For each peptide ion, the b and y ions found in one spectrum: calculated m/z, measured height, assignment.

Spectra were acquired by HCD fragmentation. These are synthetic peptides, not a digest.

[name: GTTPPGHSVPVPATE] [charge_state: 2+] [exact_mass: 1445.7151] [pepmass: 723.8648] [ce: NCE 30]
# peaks
(148.060, 12) y1; (249.108, 47) y2; (320.145, 4) y3; (357.177, 4) b4; (417.198, 100) y4
(417.709, 5) b9++; (466.235, 5) b10++; (515.769, 7) b11++; (516.266, 5) y5; (564.296, 5) b12++
(599.814, 4) b13++; (613.319, 10) y6; (648.310, 5) b7; (650.338, 3) b14++; (712.388, 1) y7
(735.342, 6) b8; (834.410, 30) b9; (931.463, 8) b10; (993.500, 1) y10; (1030.532, 69) b11
(1090.553, 4) y11; (1187.605, 2) y12; (1198.621, 8) b13

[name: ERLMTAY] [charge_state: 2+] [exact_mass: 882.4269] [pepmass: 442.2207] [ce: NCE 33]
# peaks
(182.081, 100) y1; (253.118, 14) y2; (286.151, 8) b2; (399.235, 7) b3; (530.276, 16) b4
(631.323, 39) b5; (702.360, 37) b6

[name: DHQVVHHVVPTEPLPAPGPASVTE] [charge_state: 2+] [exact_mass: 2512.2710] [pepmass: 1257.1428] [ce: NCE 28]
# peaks
(253.093, 2) b2; (381.152, 4) b3; (480.220, 5) b4; (579.289, 7) b5; (603.298, 8) y6
(660.320, 2) y7; (689.847, 2) b12++; (716.347, 6) b6; (757.373, 100) y8; (794.915, 4) b14++
(828.410, 4) y9; (853.406, 7) b7; (878.960, 5) b16++; (925.463, 50) y10; (927.487, 1) b17++
(952.475, 20) b8; (955.997, 3) b18++; (1040.042, 10) b20++; (1051.543, 62) b9; (1067.071, 1) y21++
(1083.558, 7) b21++; (1131.100, 2) y22++; (1133.092, 15) b22++; (1135.599, 17) y12; (1183.616, 9) b23++
(1199.629, 10) y23++; (1249.644, 2) b11; (1264.642, 2) y13; (1378.686, 9) b12; (1462.742, 13) y15
(1588.823, 5) b14; (1756.913, 1) b16

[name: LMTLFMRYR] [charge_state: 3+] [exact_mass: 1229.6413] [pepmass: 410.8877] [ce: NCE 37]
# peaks
(175.119, 100) y1; (245.132, 10) b2; (247.645, 5) y3++; (313.166, 5) y4++; (338.182, 21) y2
(346.180, 7) b3; (386.700, 19) y5++; (443.242, 24) y6++; (493.766, 65) y7++; (559.286, 35) y8++
(625.324, 8) y4; (772.392, 15) y5

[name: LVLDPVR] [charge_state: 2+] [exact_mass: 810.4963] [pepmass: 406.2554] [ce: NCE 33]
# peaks
(175.119, 17) y1; (213.160, 15) b2; (371.240, 100) y3; (486.267, 11) y4; (599.351, 44) y5
(698.420, 10) y6

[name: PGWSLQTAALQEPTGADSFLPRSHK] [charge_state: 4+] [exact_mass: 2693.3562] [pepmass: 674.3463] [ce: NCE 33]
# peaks
(147.113, 16) y1; (155.081, 9) b2; (284.172, 3) y2; (341.161, 7) b3; (428.193, 12) b4
(471.581, 12) y13+++; (486.275, 9) y8++; (527.305, 3) y4; (541.277, 13) b5; (543.788, 10) y9++
(579.307, 7) y10++; (607.817, 26) y11++; (624.358, 66) y5; (658.341, 17) y12++; (669.336, 24) b6
(706.868, 100) y13++; (737.442, 14) y6; (756.397, 3) y21+++; (770.383, 13) b7; (771.389, 19) y14++
(835.418, 9) y15++; (841.420, 18) b8; (884.510, 14) y7; (891.960, 5) y16++; (912.457, 38) b9
(927.479, 8) y17++; (971.542, 26) y8; (1025.542, 10) b10; (1086.569, 20) y9; (1157.606, 6) y10
(1214.628, 11) y11; (1315.675, 6) y12; (1412.728, 8) y13

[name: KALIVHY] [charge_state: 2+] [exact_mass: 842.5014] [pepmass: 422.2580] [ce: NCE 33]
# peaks
(182.081, 16) y1; (200.139, 4) b2; (313.223, 6) b3; (319.140, 100) y2; (331.721, 5) b6++
(418.208, 26) y3; (426.307, 8) b4; (525.376, 20) b5; (531.293, 9) y4; (644.377, 17) y5
(662.435, 4) b6; (715.414, 25) y6

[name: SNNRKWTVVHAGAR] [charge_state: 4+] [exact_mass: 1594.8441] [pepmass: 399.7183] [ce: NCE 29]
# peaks
(175.119, 26) y1; (187.611, 4) y4++; (202.082, 9) b2; (246.156, 4) y2; (256.140, 46) y5++
(300.664, 1) b5++; (303.178, 44) y3; (305.675, 19) y6++; (355.209, 9) y7++; (374.215, 100) y4
(375.549, 3) y10+++; (393.704, 13) b6++; (405.733, 28) y8++; (408.220, 13) b10+++; (427.583, 3) y11+++
(444.228, 6) b7++; (465.597, 29) y12+++; (472.226, 4) b4; (493.762, 13) b8++; (498.772, 9) y9++
(503.611, 26) y13+++; (511.274, 49) y5; (543.296, 19) b9++; (600.321, 13) b5; (610.342, 24) y6
(611.826, 9) b10++; (709.410, 4) y7; (810.458, 3) y8

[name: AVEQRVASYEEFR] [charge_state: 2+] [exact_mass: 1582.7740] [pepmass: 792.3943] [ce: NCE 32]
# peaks
(175.119, 29) y1; (322.187, 86) y2; (642.820, 100) y10++; (901.405, 29) y7; (1000.473, 14) y8
(1133.559, 29) b10; (1262.601, 71) b11